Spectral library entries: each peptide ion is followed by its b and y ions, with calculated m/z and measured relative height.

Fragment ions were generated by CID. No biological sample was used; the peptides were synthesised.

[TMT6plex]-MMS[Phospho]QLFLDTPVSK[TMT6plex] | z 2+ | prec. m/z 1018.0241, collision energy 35
361.211 7 b1
376.276 15 y1
463.308 15 y2
492.251 9 b2
562.376 6 y3
659.250 38 b3
688.903 14 y10(2+)
760.477 100 y5
787.308 2 b4
837.922 1 y12(2+)
875.504 27 y6
900.392 14 b5
988.588 30 y7
1047.461 13 b6
1135.656 26 y8
1160.545 14 b7
1248.740 11 y9
1275.572 42 b8
1376.799 13 y10
1543.797 4 y11
1572.740 3 b11
1674.838 2 y12

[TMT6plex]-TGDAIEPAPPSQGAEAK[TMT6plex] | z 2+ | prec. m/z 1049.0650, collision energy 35
376.276 18 y1
388.239 1 b2
447.313 11 y2
503.266 38 b3
557.309 3 y9(2+)
574.303 13 b4
576.355 4 y3
592.827 2 y10(2+)
641.354 2 y11(2+)
647.393 4 y4
687.387 28 b5
704.414 12 y5
705.875 4 y12(2+)
762.417 1 y13(2+)
816.430 72 b6
832.473 4 y6
855.449 2 y15(2+)
883.960 4 y16(2+)
913.483 16 b7
919.505 11 y7
984.520 94 b8
1016.557 100 y8
1081.573 3 b9
1113.610 58 y9
1178.625 2 b10
1184.647 5 y10
1265.657 2 b11
1281.700 44 y11
1393.716 14 b12
1410.743 7 y12
1523.827 4 y13
1594.864 14 y14
1650.817 7 b15
1721.854 7 b16
1766.912 2 y16

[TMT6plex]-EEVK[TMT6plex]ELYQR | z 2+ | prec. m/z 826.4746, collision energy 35
303.178 2 y2
359.213 23 b1
466.241 15 y3
472.794 4 b4(2+)
488.255 44 b2
533.316 6 y6(2+)
537.316 15 b5(2+)
579.325 74 y4
582.851 43 y7(2+)
587.324 15 b3
593.858 3 b6(2+)
647.372 81 y8(2+)
675.389 4 b7(2+)
708.367 19 y5
739.419 100 b8(2+)
944.582 28 b4
1065.625 24 y6
1073.624 80 b5
1164.694 39 y7
1293.736 24 y8
1349.772 3 b7
1477.830 16 b8

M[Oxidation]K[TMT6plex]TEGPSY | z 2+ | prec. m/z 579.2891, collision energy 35
182.081 11 y1
269.113 6 y2
366.166 33 y3
368.199 3 b4(2+)
396.710 22 b5(2+)
423.187 39 y4
445.236 8 b6(2+)
488.752 100 b7(2+)
505.301 33 b2
552.230 25 y5
606.348 28 b3
653.278 19 y6
735.391 67 b4
792.412 53 b5
976.497 8 b7

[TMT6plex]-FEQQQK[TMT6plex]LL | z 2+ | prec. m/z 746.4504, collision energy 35
377.239 8 b1
429.784 2 y5(2+)
506.281 19 b2
602.444 14 y3
624.361 99 b6(2+)
634.340 19 b3
680.903 100 b7(2+)
730.502 9 y4
762.398 7 b4
858.561 7 y5
890.457 9 b5
986.620 15 y6
1115.662 11 y7

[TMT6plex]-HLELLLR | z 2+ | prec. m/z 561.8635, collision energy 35
175.119 28 y1
288.203 5 y2
361.724 69 b4(2+)
367.229 44 b1
401.287 6 y3
418.266 20 b5(2+)
474.808 5 b6(2+)
480.313 28 b2
514.371 100 y4
609.356 100 b3
643.414 32 y5
722.440 67 b4
756.498 88 y6
835.524 97 b5
948.608 61 b6

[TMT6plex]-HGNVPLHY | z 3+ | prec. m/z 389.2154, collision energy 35
182.081 12 y1
184.118 5 b1(2+)
212.629 3 b2(2+)
265.142 31 y4(2+)
269.650 86 b3(2+)
314.676 8 y5(2+)
319.140 71 y2
367.229 31 b1
371.698 12 y6(2+)
400.208 2 y7(2+)
424.251 24 b2
432.224 9 y3
492.782 24 b7(2+)
529.277 100 y4
538.294 31 b3
628.345 8 y5
637.362 18 b4
847.499 3 b6

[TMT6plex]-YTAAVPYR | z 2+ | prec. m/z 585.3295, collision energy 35
175.119 9 y1
393.234 20 b1
435.235 19 y3
494.281 11 b2
534.303 6 y4
565.318 15 b3
605.341 10 y5
636.355 68 b4
676.378 17 y6
735.424 100 b5
777.425 46 y7
832.477 2 b6
995.540 15 b7

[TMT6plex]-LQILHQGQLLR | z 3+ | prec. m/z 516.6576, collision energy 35
175.119 6 y1
288.203 4 y2
343.254 2 b1
357.716 2 y6(2+)
401.287 4 y3
417.774 48 b5(2+)
426.246 50 y7(2+)
471.313 18 b2
481.803 53 b6(2+)
482.788 10 y8(2+)
510.314 2 b7(2+)
529.346 5 y4
574.343 17 b8(2+)
584.397 47 b3
586.367 75 y5
603.359 1 y10(2+)
630.885 25 b9(2+)
687.427 15 b10(2+)
697.481 100 b4
714.426 72 y6
834.540 14 b5
851.485 27 y7
964.569 2 y8

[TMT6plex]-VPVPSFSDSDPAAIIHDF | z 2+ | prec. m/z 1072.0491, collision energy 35
329.239 11 b1
418.172 17 y3
426.291 2 b2
525.360 20 b3
531.256 12 y4
622.413 2 b4
644.340 7 y5
709.445 2 b5
715.377 12 y6
786.414 1 y7
809.873 6 y15(2+)
856.513 6 b6
859.407 1 y16(2+)
883.467 74 y8
907.933 4 y17(2+)
931.996 31 b16(2+)
943.545 3 b7
989.510 57 b17(2+)
998.494 6 y9
1085.526 5 y10
1145.604 3 b9
1200.553 2 y11
1260.631 100 b10
1287.585 3 y12
1428.721 6 b12
1434.654 1 y13
1499.758 11 b13
1612.842 22 b14
1618.738 10 y15
1725.926 24 b15
1814.859 21 y17